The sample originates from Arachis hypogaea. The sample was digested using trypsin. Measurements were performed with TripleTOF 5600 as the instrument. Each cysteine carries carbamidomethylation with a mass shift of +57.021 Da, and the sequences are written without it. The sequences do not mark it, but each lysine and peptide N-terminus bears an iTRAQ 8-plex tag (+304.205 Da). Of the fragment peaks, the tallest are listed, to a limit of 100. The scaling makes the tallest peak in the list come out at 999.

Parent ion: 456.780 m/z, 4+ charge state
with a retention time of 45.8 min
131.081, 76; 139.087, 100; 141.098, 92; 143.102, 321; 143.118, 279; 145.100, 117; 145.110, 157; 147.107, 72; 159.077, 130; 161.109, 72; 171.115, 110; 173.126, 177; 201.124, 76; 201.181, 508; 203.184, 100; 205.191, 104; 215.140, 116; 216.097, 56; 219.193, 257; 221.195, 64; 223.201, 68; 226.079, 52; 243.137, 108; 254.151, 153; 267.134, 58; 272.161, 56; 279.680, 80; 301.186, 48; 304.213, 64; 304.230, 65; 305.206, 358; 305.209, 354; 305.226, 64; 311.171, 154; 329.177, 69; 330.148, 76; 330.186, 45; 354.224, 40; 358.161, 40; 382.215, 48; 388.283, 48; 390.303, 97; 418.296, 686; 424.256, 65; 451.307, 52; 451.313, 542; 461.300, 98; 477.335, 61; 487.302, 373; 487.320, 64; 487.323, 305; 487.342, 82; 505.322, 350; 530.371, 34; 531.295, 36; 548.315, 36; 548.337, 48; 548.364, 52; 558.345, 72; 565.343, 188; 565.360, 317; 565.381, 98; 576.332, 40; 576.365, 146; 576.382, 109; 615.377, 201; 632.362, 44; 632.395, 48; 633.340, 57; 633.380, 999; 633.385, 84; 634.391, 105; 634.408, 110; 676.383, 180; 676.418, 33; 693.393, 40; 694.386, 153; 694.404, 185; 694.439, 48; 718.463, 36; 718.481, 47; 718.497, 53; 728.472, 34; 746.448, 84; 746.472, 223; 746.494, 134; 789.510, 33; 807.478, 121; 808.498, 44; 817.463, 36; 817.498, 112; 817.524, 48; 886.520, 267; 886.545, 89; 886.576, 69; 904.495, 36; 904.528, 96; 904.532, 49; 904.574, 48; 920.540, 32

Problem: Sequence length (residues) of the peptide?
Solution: Residues: 12.

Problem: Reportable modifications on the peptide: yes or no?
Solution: No.

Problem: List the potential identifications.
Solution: LSAGIASILENK (confidence 99%)

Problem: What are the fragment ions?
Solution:
451.313: y1
565.360: y2
694.404: y3
807.478: y4
920.540: y5
418.296: b1
505.322: b2
576.365: b3
633.385: b4
746.472: b5
817.498: b6
904.532: b7
548.337: y2-NH3
676.383: y3-H2O
531.295: y7-NH3++
487.320: b2-H2O
558.345: b3-H2O
615.377: b4-H2O
728.472: b5-H2O
886.520: b7-H2O
390.303: a1
477.335: a2
548.364: a3
718.463: a5
789.510: a6
216.097: internal SAG
254.151: internal IAS-H2O
272.161: internal IAS
329.177: internal SAGI
305.209: intact tag

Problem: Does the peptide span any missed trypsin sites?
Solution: Missed sites: 0.